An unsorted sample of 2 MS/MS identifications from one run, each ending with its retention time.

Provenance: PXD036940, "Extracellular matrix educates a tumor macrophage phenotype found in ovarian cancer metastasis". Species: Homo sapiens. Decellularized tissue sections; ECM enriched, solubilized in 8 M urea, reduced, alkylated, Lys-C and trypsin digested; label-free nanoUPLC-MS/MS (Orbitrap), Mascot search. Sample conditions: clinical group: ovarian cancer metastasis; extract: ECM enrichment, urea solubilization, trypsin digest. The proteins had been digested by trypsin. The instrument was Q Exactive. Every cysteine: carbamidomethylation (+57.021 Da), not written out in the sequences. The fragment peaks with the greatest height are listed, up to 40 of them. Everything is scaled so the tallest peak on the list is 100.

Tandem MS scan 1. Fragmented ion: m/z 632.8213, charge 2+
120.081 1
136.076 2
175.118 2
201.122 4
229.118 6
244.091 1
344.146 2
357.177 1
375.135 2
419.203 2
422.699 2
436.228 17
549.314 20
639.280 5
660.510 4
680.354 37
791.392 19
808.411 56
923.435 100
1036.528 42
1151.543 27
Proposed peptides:
1. LDIDQMIFNR 0.99
Peak assignments: immonium F 120.081, y1 175.118, a2 201.122, b2 229.118, int DQ 244.091, int DID 344.146, int IDQ 357.177, int DQM 375.135, y3-NH3 419.203, y3 436.228, y4 549.314, y5 680.354, y6-NH3 791.392, y6 808.411, y7 923.435, y8 1036.528, y9 1151.543
RT (min): 99.9

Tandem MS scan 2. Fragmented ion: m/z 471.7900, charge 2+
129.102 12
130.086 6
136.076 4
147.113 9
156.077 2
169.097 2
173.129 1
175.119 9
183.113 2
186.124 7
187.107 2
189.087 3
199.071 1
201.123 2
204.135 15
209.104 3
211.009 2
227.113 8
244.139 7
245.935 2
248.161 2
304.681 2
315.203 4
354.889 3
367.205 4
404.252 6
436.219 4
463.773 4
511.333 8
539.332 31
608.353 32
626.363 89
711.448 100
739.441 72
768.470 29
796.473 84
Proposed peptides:
1. SRPVVSLGK 0.99
Peak assignments: y1-H2O 129.102, y1-NH3 130.086, y1 147.113, int SL-CO 173.129, int SL-H2O 183.113, y2-H2O 186.124, y2-NH3 187.107, int SL 201.123, y2 204.135, b2-NH3 227.113, b2 244.139, b6-H2O^2+ 304.681, y4 404.252, a5 511.333, b5 539.332, b6-H2O 608.353, b6 626.363, a7 711.448, b7 739.441, a8 768.470, b8 796.473
RT (min): 34.2